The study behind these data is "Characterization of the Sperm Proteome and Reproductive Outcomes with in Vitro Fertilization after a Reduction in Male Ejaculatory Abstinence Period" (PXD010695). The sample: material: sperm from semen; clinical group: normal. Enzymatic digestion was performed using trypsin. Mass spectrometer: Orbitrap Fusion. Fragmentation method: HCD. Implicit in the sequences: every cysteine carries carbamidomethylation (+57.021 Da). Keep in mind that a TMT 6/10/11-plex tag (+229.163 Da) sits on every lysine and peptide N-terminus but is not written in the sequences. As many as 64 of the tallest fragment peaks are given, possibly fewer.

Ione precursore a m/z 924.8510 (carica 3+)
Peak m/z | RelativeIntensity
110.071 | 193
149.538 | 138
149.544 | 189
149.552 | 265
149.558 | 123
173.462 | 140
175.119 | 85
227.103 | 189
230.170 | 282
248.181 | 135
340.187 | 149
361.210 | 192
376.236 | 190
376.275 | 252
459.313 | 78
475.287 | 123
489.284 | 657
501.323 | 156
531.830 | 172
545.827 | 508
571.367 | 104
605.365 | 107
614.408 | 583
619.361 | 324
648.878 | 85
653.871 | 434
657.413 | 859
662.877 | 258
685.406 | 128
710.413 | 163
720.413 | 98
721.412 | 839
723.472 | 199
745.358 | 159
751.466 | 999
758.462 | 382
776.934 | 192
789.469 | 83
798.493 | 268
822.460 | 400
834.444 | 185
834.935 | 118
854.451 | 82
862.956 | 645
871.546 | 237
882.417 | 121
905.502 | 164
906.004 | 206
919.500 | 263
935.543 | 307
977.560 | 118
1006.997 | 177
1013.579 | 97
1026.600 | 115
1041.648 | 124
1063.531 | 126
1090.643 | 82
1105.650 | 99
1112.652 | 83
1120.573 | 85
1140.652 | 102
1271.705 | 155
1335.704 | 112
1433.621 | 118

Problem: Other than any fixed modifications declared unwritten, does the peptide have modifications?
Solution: Reportable modification: yes; deamidation on N13 and oxidation on M20.

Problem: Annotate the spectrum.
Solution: [(376.275, "y1"), (721.412, "y4"), (361.210, "y4^2"), (822.460, "y5"), (935.543, "y6"), (1105.650, "y8"), (1335.704, "y10"), (501.323, "b3"), (614.408, "b4"), (751.466, "b5"), (376.236, "b5^2"), (977.560, "b7"), (489.284, "b7^2"), (1090.643, "b8"), (545.827, "b8^2"), (619.361, "b9^2"), (662.877, "b10^2"), (776.934, "b12^2"), (834.444, "b13^2"), (862.956, "b14^2"), (919.500, "b15^2"), (459.313, "y2-64"), (657.413, "y4-64"), (758.462, "y5-64"), (871.546, "y6-64"), (1041.648, "y8-64"), (1271.705, "y10-64"), (653.871, "b10-18^2"), (710.413, "b11-18^2"), (854.451, "b14-17^2"), (723.472, "a5"), (227.103, "int PE"), (340.187, "int PEL"), (110.071, "immonium H"), (230.170, "cleaved tag")]

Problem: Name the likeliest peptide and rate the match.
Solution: GITLHPELFSIDN[+0.9840]GLLTPTM[+15.9949]K [98%]

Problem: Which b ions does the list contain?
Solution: b3, b4, b5, b7, b8, b9, b10, b12, b13, b14 and b15.

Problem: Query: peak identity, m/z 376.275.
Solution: For m/z 376.275, the assignment is y1: the last residue (K), charge 1+.

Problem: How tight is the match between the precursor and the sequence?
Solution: The error is +4.6 ppm relative to the theoretical m/z of 924.8468.

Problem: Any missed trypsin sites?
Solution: There are none.